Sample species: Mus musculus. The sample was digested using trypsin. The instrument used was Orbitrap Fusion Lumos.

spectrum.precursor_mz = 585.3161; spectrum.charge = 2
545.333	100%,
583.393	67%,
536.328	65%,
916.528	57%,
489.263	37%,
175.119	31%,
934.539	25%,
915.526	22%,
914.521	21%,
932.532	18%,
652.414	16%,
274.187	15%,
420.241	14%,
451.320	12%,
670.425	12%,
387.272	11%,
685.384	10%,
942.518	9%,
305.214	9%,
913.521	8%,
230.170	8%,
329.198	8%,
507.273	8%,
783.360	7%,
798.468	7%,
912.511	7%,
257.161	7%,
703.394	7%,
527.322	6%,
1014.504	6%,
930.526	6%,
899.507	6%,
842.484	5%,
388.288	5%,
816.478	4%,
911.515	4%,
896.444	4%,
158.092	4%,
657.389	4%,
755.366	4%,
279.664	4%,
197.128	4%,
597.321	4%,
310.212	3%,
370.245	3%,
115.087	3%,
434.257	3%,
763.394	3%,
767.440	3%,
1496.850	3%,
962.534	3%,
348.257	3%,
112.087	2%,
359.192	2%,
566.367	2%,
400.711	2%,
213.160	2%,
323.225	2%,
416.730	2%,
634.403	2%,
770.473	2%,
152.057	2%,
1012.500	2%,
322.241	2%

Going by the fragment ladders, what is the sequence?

Taking the precursor at m/z 585.3161 with its charge of 2+, we get a neutral mass of 1168.618 Da.

Start at 19.018 (water plus a proton) and follow the y series from the C-terminus:
y1 175.119: +156.101 = R
y2 274.187: +99.068 = V
y3 387.272: +113.085 = L/I
y5 583.393: +196.121 = a gap that could be P + V
What remains between the final y ion and the whole peptide (MH+)? 586.23 = an unread stretch

b ions in order from the N-terminus, measured from a proton (1.007):
b1 420.241: +419.234 = D with the terminal +304.21
b? 783.360: +363.119 = an unread stretch
b? 896.444: +113.084 = L/I
What remains between the final b ion and the whole peptide (MH+, less water)? 255.17 = a gap that could be R + V

The complement of y 583.393 lies 167.00 from b 420.241: S(+79.97)

Putting the steps together: (tmtpro)-DS(ph)<gap 196.121>LVR. This is not a full sequence. I and L are not distinguished.

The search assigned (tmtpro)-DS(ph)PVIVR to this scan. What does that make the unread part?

PV accounts for the 196.121 gap (calc. 196.121).
Whole peptide: calculated 1168.618 Da, measured 1168.618.

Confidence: firm
Identified fragments:
175.119	y1
274.187	y2
387.272	y3
583.393	y5
420.241	b1
783.360	b4
896.444	b5
158.092	y1-NH3
257.161	y2-NH3
370.245	y3-NH3
566.367	y5-NH3
652.414	y6-H3PO4
489.263	b2-H3PO4
685.384	b4-H3PO4
798.468	b5-H3PO4
755.366	a4
536.328	parent-H3PO4^2
197.128	internal PV
213.160	internal VI
310.212	internal PVI
112.087	immonium R-NH3
305.214	intact tag